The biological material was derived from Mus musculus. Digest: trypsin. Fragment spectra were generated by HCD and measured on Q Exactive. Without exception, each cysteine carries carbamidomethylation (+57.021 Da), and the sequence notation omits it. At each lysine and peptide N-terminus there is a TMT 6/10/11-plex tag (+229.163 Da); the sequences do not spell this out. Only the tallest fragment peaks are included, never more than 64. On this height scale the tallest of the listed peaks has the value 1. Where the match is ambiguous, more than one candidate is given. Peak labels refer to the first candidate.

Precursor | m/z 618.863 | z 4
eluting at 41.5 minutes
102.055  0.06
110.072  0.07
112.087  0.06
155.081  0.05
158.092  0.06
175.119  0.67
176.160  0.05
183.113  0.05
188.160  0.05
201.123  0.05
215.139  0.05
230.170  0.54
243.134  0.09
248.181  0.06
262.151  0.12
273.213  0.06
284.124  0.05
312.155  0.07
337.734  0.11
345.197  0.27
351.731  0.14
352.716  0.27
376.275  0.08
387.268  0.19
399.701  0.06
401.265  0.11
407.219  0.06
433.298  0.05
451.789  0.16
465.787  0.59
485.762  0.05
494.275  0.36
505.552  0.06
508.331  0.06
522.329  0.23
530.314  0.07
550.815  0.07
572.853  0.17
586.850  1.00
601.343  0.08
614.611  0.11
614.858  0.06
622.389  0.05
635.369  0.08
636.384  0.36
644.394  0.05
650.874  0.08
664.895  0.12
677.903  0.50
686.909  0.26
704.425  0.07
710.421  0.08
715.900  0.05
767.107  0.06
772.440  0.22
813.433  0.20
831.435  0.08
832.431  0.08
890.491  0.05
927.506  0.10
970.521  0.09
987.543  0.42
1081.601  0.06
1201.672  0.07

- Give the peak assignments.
  175.119: y1; 704.425: y4; 352.716: y4++; 890.491: y6; 987.543: y7; 494.275: y7++; 550.815: y8++; 1201.672: y9; 601.343: y9++; 650.874: y10++; 345.197: b1; 351.731: b2++; 401.265: b3++; 465.787: b4++; 522.329: b5++; 586.850: b6++; 636.384: b7++; 686.909: b8++; 158.092: y1-NH3; 970.521: y7-NH3; 485.762: y7-NH3++; 677.903: b8-H2O++; 614.611: precursor-NH3++++; 155.081: int. PG; 183.113: int. VT-H2O; 201.123: int. VT; 215.139: int. TL; 243.134: int. EL; 284.124: int. PGE; 530.314: int. GKD; 813.433: int. PGEGKD; 102.055: imm E; 112.087: imm R-NH3; 230.170: tag ion; 614.858: precursor-NH3++++ M+1

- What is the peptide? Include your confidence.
  DKVELEVTLPGEGKDR (99%)

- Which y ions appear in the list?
  y1, y4, y6, y7, y8, y9 and y10.